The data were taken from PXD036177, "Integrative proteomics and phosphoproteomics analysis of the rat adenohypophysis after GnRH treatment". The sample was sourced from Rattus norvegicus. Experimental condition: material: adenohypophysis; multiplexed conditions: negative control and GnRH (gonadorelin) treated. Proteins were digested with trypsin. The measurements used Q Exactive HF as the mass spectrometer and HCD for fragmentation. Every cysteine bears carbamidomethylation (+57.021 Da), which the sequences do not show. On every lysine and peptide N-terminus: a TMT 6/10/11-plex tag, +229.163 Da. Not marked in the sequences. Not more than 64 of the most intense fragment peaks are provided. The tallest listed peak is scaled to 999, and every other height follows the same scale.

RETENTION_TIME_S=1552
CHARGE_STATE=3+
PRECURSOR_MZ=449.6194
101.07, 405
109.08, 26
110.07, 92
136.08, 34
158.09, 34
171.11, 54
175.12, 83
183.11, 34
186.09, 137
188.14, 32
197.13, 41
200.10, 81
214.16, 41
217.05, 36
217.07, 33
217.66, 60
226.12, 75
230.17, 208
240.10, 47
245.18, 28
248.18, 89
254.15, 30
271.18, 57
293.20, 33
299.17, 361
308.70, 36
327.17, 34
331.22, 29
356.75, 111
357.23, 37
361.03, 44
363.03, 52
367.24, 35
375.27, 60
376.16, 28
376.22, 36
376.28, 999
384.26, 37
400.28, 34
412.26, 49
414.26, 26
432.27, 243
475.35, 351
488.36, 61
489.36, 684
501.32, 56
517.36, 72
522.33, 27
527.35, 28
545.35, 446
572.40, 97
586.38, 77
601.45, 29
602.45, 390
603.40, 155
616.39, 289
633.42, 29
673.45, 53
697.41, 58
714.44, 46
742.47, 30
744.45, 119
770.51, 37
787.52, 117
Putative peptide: TTIAQQVK
Confidence: secure
Not ruled out: none
Monoisotopic mass: 1345.8335 Da
Precursor error: +2.1 ppm
Bond coverage: 7 of 7
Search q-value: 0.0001
Protein match: Vesicle-fusing ATPase (Nsf, Q9QUL6)
Protein positions: 692-699
Organism: Rattus norvegicus
Precursor neutral mass: 1345.836 Da
Peak assignments:
376.28  y(1)
545.35  b(3)
101.07  Imm-Q
475.35  y(2)
616.39  b(4)
432.27  b(2)
230.17  tag ion
603.40  y(3)
744.45  b(5)
586.38  y(3)-NH3
517.36  a(3)
714.44  y(4)-NH3
331.22  b(1)
414.26  b(2)-H2O